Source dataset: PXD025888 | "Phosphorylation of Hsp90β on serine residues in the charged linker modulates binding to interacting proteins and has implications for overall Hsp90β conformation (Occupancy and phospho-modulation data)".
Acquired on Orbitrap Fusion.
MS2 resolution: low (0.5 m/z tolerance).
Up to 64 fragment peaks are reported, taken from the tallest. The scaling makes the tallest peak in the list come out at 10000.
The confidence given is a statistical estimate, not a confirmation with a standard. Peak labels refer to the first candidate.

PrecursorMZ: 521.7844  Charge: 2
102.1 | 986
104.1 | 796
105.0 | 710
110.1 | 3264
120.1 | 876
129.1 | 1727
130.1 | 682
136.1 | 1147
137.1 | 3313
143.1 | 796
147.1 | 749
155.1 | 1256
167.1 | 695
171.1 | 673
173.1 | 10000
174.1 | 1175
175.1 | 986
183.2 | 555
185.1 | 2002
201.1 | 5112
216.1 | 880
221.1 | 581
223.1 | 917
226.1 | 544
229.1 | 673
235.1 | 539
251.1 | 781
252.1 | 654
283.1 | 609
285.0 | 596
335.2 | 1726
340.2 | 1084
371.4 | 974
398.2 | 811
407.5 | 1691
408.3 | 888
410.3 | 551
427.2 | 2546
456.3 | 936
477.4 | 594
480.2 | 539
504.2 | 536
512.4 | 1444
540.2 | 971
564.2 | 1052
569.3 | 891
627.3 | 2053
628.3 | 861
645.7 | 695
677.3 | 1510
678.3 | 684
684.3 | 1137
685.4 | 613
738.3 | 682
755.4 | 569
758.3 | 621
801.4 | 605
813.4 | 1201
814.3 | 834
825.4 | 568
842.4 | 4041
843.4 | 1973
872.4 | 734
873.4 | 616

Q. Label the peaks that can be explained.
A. 155.1 = y1, 283.1 = y2, 340.2 = y3, 427.2 = y4, 540.2 = y5, 627.3 = y6, 755.4 = y7, 842.4 = y8, 201.1 = b2, 137.1 = y1-18, 410.3 = y4-17, 738.3 = y7-17, 825.4 = y8-17, 183.2 = b2-18, 398.2 = b4-18, 173.1 = a2, 628.3 = y6 isotope, 843.4 = y8 isotope

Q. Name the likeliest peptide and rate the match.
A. {"SISQSISGQK(+8)": 0.99}

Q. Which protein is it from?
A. Transcriptional repressor p66-beta (GATAD2B, Q8WXI9), residues 584 to 593.

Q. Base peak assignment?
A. The ion a2 gives the peak at m/z 173.1; it corresponds to the first 2 residues (SI), charge 1+, minus CO.

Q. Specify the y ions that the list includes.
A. y1, y2, y3, y4, y5, y6, y7 and y8.

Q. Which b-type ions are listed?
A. b2.